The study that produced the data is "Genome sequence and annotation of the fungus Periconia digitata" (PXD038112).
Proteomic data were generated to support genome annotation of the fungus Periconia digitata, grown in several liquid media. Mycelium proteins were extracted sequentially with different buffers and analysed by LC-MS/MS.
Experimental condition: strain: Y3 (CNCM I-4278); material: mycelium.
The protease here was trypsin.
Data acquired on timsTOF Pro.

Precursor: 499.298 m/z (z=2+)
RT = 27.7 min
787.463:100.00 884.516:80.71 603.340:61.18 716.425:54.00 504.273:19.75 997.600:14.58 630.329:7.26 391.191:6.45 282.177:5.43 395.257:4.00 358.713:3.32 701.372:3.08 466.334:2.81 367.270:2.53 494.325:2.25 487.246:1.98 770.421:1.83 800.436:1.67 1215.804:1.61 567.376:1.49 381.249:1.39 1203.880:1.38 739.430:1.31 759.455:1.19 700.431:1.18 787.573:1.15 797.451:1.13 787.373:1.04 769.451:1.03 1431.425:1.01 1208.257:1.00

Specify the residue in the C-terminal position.
Arginine, symbol R.

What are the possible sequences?
1) LPAIVLSER (prob. 0.99)

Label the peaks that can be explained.
- y7, 787.46
- y8, 884.52
- y5, 603.34
- y6, 716.43
- y4, 504.27
- precursor, 997.60
- y3, 391.19
- b3, 282.18
- b4, 395.26
- y6++, 358.71
- a5, 466.33
- a4, 367.27
- b5, 494.33
- y4-NH3, 487.25
- y7-NH3, 770.42
- internal-PAIV, 381.25
- y7-H2O, 769.45

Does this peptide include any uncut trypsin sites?
No missed cleavages.

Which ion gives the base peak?
You are looking at y7 at m/z 787.463, which corresponds to the last 7 residues (AIVLSER), charge 1+.